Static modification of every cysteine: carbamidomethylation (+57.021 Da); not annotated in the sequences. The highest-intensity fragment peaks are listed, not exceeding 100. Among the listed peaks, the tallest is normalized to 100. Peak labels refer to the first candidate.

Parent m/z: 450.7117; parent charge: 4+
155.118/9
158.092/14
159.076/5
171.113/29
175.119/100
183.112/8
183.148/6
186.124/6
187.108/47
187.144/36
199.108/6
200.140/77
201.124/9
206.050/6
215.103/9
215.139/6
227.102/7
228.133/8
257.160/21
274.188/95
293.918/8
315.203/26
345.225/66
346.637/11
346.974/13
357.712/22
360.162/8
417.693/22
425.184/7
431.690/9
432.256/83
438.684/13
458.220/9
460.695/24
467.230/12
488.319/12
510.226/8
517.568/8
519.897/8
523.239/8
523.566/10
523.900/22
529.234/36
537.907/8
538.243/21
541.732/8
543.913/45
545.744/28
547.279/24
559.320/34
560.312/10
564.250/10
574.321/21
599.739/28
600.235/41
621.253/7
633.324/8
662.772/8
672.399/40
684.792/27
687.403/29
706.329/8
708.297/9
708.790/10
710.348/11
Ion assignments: 175.119: y1 +R; 274.188: y2 +V; 345.225: y3 +A; 432.256: y4 +S; 547.279: y5 +D; 710.348: y6 +Y; 708.297: y12 2+; 510.226: y13 3+ +I; 543.913: y14 3+ +T; 171.113: b2 +GI; 545.744: b10 2+; 684.792: b12 2+ +YD; 158.092: y1-NH3; 257.160: y2-NH3; 159.076: int. SA; 187.144: int. IT-CO; 200.140: int. IN-CO; 215.139: int. IT; 228.133: int. IN
Best hit: GITINTSHVEYDSAVR with a calcium ion in place of two protons (+37.947 Da); the site is not settled (confidence 90%)
From protein: Elongation factor Tu (tufA, P09591)
Location: 60-75
Protein's organism: Pseudomonas aeruginosa
Neutral mass: 1798.818 Da

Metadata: Organism of origin: Pseudomonas aeruginosa PAO1. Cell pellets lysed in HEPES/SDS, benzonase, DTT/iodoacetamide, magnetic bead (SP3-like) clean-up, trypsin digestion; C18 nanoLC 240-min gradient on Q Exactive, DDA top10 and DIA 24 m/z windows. Sample details: material: cells; medium: M9 minimal medium; time: 16 h (mid-log phase). The proteins underwent trypsin digestion. Instrument of acquisition: Q Exactive.